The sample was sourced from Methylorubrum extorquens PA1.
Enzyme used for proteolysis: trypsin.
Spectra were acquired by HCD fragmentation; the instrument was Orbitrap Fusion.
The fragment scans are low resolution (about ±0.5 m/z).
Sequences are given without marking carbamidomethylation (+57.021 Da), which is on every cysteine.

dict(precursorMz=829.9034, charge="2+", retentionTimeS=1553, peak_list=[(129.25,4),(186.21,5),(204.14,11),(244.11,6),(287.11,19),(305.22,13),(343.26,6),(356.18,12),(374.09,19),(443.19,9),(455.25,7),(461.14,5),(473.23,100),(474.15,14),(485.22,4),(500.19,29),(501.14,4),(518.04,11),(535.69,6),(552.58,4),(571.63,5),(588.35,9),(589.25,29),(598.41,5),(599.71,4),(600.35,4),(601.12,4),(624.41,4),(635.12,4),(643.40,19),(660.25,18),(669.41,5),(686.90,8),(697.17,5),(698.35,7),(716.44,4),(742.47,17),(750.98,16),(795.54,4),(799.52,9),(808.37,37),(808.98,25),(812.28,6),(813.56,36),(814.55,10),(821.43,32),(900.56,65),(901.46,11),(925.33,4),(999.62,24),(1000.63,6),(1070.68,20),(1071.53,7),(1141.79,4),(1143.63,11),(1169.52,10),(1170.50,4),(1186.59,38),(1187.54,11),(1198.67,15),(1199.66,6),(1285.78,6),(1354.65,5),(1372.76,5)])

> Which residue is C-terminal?
Lysine, i.e. K.

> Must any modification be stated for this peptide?
Yes (carbamylation on the N-terminus).

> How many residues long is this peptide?
The peptide has 17 residues.

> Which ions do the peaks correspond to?
- y1-H2O, 129.25
- y2-H2O, 186.21
- y2, 204.14
- b2, 287.11
- y3, 305.22
- b3-H2O, 356.18
- b3, 374.09
- b4-H2O, 443.19
- y5-H2O, 455.25
- b4, 461.14
- y5, 473.23
- y5+i, 474.15
- b5-H2O, 500.19
- b5, 518.04
- y6, 588.35
- b6, 589.25
- y14(2+) or b7-NH3, 643.40
- b7, 660.25
- y15(2+), 686.90
- y7-H2O, 698.35
- y7, 716.44
- y16(2+), 750.98
- y8-H2O, 795.54
- y8, 813.56
- y8+i, 814.55
- y9, 900.56
- y9+i, 901.46
- b10-H2O, 925.33
- y10, 999.62
- y10+i, 1000.63
- y11, 1070.68
- b11, 1071.53
- y12, 1141.79
- b12-NH3, 1169.52
- b12-NH3+i, 1170.50
- b12, 1186.59
- b12+i, 1187.54
- y13, 1198.67
- y13+i, 1199.66
- y14, 1285.78
- b14, 1354.65
- y15, 1372.76

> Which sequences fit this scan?
[+43.0058]-DQSSGAAVSPKDPATGK - 90%

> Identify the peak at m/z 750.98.
m/z 750.98 corresponds to y16(2+), i.e. the last 16 residues (QSSGAAVSPKDPATGK), charge 2+.